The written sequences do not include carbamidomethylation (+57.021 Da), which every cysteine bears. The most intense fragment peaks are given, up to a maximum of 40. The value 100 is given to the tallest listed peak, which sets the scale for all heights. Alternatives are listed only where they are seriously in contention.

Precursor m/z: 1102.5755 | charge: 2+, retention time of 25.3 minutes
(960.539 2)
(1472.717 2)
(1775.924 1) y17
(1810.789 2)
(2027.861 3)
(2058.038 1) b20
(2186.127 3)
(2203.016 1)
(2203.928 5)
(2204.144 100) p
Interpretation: VTIDKDNTTVVNGGGEESKIK
Conf.: 0.60
Other contenders: none of these [0.40]

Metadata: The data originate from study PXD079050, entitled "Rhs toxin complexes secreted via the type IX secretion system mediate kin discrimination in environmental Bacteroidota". organism=Chryseobacterium nematophagum. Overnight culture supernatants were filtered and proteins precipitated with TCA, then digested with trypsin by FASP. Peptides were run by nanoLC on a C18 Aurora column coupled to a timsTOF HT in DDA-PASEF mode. Experimental condition: material: culture supernatant (secreted proteins); genotype: wild type; time: overnight culture; extract: TCA precipitation. The digestion used trypsin. The data come from timsTOF HT.